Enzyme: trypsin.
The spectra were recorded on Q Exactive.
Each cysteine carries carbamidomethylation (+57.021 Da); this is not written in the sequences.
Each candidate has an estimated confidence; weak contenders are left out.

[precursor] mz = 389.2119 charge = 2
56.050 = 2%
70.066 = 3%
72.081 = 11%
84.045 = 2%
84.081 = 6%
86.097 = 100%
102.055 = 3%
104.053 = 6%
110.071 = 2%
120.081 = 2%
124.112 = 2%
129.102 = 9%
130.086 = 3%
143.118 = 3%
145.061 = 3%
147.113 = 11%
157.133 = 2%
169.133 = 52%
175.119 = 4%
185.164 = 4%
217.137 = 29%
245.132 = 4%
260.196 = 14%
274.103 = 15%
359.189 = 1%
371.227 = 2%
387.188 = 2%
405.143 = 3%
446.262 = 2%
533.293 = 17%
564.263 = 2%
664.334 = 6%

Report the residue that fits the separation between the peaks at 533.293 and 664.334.
Here the gap is 131.041, a match for methionine (M) with its residue mass of 131.040.

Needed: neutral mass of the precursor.
776.409 Da; that is (m/z − 1.00728) times 2.

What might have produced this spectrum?
- LMSGEIK	very strong

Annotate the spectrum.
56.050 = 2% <unknown>
70.066 = 3% <unknown>
72.081 = 11% <unknown>
84.045 = 2% <Imm-E-H2O>
84.081 = 6% <Imm-K-NH3>
86.097 = 100% <Imm-L/I>
102.055 = 3% <Imm-E>
104.053 = 6% <Imm-M>
110.071 = 2% <unknown>
120.081 = 2% <unknown>
124.112 = 2% <unknown>
129.102 = 9% <y1-H2O>
130.086 = 3% <y1-NH3>
143.118 = 3% <unknown>
145.061 = 3% <internal-SG>
147.113 = 11% <y1>
157.133 = 2% <unknown>
169.133 = 52% <unknown>
175.119 = 4% <unknown>
185.164 = 4% <unknown>
217.137 = 29% <a2>
245.132 = 4% <b2>
260.196 = 14% <y2>
274.103 = 15% <internal-SGE>
359.189 = 1% <unknown>
371.227 = 2% <y3-H2O>
387.188 = 2% <internal-SGEI>
405.143 = 3% <internal-MSGE>
446.262 = 2% <y4>
533.293 = 17% <y5>
564.263 = 2% <unknown>
664.334 = 6% <y6>

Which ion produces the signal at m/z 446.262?
For m/z 446.262, the assignment is y4: the last 4 residues (GEIK), charge 1+.

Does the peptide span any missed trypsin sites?
No site was missed.

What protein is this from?
Fumarate and nitrate reduction regulatory protein (fnr, P0A9E7), residues 146 to 152.